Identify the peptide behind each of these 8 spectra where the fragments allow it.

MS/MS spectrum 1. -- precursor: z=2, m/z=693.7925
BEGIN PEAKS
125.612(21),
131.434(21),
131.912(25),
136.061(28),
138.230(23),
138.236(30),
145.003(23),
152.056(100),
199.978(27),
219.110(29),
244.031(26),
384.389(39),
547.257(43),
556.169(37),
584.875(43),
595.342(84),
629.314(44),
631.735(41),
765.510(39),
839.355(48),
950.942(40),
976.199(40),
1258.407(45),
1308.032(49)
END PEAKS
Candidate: TETESEYGSGGGGR
Estimated probability: 60%
Alternative assignments: something else (confidence 40%)
Fragment matches: y9+ 839.355, y7+ 547.257

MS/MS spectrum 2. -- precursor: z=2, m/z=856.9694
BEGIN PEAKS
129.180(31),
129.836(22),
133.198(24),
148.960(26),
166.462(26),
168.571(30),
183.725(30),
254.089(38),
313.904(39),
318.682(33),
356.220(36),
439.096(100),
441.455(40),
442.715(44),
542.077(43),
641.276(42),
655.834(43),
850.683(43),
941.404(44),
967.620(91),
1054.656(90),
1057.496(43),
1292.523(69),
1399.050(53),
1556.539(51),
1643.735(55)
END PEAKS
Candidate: VSVDEESPELGVVLLK
Estimated probability: 60%
Alternative assignments: something else (confidence 40%)
Fragment matches: y9+ 967.620, y10+ 1054.656, b6-H2O+ 641.276

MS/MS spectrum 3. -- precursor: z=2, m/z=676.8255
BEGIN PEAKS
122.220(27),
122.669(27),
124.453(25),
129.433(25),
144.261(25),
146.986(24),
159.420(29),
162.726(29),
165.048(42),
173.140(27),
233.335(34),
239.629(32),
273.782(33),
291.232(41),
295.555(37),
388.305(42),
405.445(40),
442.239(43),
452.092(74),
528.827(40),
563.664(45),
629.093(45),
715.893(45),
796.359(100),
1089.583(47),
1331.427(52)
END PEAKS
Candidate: ELTNVSQEYNR
Estimated probability: 60%
Alternative assignments: something else (confidence 40%)
Fragment matches: y6+ 796.359

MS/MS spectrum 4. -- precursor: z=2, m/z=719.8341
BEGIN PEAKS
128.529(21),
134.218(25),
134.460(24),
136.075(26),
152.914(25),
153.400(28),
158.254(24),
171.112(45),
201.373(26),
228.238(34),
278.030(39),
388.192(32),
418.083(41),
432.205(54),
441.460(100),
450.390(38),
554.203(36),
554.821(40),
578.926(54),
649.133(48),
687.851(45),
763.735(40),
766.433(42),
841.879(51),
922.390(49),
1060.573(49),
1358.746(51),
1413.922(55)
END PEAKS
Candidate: VAAFQEEM(ox)ENVR
Estimated probability: 60%
Alternative assignments: something else (confidence 40%)
Fragment matches: b8+ 922.390, b2+ 171.112

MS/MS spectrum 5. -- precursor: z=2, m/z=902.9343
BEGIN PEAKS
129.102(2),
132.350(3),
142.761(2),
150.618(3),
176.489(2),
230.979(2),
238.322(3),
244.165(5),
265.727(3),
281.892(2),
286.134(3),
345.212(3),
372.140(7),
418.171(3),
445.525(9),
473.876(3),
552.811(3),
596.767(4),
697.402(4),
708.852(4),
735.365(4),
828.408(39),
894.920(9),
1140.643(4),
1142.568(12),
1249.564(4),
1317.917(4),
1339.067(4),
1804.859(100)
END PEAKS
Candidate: (ac)-AEEYKNTVPEQETPK
Estimated probability: 90%
Explained intensity: 68%; Backbone bonds with an ion: 5 of 14; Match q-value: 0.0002; From protein: Dehydrin ERD10 (ERD10, P42759)
Fragment matches: p+ 1804.859, y7+ 828.408, y10+ 1142.568, b3+ 372.140, y2+ 244.165, y12-NH3++ 708.852, y3+ 345.212, y1-H2O+ 129.102

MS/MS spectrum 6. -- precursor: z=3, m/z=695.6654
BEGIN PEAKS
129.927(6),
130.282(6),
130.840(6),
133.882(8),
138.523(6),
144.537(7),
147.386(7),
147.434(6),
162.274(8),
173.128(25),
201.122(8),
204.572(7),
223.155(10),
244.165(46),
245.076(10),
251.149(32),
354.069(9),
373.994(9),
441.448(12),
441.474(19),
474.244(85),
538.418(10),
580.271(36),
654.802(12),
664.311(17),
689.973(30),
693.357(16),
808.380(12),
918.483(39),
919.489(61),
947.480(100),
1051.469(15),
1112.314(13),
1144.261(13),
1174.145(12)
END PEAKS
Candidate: HIAEEIDENSPTFSDGVPK
Estimated probability: 90%
Explained intensity: 50%; Backbone bonds with an ion: 7 of 18; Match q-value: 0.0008
Fragment matches: y9+ 947.480, y9++ 474.244, y2+ 244.165, b5+ 580.271, b2+ 251.149, b6+ 693.357, b9+ 1051.469, b7+ 808.380, a2+ 223.155, int(DE) 245.076

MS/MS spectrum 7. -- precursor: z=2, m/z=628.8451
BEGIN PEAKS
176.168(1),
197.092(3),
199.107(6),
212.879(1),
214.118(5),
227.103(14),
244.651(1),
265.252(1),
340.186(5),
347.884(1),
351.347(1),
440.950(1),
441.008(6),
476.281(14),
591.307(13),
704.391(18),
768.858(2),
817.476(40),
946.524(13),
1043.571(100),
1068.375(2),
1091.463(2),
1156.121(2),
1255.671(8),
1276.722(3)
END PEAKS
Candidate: VNPELIDSTIR
Estimated probability: 99%
Explained intensity: 87%; Backbone bonds with an ion: 6 of 10; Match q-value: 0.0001
Fragment matches: y9+ 1043.571, y7+ 817.476, y6+ 704.391, y4+ 476.281, int(PE) 227.103, y5+ 591.307, y8+ 946.524, int(PE-CO) 199.107, b2+ 214.118, int(PEL) 340.186, b2-NH3+ 197.092

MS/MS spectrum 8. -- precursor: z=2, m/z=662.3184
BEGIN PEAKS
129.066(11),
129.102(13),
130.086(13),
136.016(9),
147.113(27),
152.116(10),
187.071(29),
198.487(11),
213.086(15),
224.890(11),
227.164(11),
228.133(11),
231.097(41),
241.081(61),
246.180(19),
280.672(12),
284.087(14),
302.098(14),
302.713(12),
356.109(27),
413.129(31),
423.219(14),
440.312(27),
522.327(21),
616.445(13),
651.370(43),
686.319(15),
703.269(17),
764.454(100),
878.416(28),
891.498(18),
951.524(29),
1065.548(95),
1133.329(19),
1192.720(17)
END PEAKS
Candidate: EEDGELEYLVK
Estimated probability: 99%
Explained intensity: 64%; Backbone bonds with an ion: 6 of 10; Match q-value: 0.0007
Fragment matches: y6+ 764.454, y9+ 1065.548, b2-H2O+ 241.081, y5+ 651.370, a2+ 231.097, b4-H2O+ 413.129, int(GE) 187.071, b3-H2O+ 356.109, y1+ 147.113, y4+ 522.327, y2+ 246.180, int(EDG-H2O) 284.087, int(EDG) 302.098, y1-NH3+ 130.086, y1-H2O+ 129.102

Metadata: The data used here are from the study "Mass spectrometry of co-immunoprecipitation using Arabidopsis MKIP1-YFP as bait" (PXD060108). The sample was obtained from Arabidopsis thaliana. Soluble leaf proteins immunoprecipitated with anti-YFP µMACS beads; TCA precipitation, microwave trypsin digestion, optional Phoenix cleanup; nanoAcquity C18 90-min gradient, Q Exactive DDA top12 HCD; MaxQuant. Digestion protease: trypsin. The mass spectrometer used for acquisition was Q Exactive. Charge deconvolution was applied to those fragments whose charge was readable.